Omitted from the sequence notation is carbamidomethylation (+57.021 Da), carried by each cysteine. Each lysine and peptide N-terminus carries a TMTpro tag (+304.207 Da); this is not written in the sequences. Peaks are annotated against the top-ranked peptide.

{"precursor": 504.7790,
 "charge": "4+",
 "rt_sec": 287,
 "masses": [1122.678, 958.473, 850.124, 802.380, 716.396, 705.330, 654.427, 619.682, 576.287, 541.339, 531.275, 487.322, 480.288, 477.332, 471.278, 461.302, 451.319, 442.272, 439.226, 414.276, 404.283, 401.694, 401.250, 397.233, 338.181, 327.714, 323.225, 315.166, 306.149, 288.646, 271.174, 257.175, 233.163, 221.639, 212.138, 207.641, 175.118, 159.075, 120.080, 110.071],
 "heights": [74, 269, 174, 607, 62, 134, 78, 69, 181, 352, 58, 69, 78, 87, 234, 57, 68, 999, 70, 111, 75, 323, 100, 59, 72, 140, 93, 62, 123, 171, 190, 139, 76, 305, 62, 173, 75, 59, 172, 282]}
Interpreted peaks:
175.118 → y1 +R
338.181 → y2 +Y
439.226 → y3 +T
576.287 → y4 +H
288.646 → y4(2+)
705.330 → y5 +E
802.380 → y6 +P
401.694 → y6(2+)
958.473 → y8 +GV
442.272 → b1 +H
221.639 → b1(2+)
541.339 → b2 +V
271.174 → b2(2+)
654.427 → b3 +L
327.714 → b3(2+)
401.250 → b4(2+) +F
480.288 → b6(2+) +GT
471.278 → b6-18(2+)
414.276 → a1
159.075 → int(GT)
315.166 → int(GTVG)
110.071 → immonium H
120.080 → immonium F
Plausible peptides:
1. HVLFGTVGVPEHTYR, high, 99%
PTMs: only the fixed ones
Molecular formula: C87[13C]7H143N23[15N]2O24
Monoisotopic mass: 2015.0913 Da
Precursor error: -2.2 ppm
Intensity explained: 77%
Bonds covered: 12 of 14
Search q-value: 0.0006
From protein: Thy-1 membrane glycoprotein (THY1, P04216)
Organism: Homo sapiens

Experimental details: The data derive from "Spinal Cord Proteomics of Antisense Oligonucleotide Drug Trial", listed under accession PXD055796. The analysed material came from Homo sapiens. Digestion protease: trypsin. The instrument in this experiment was Orbitrap Astral; ions were fragmented by HCD.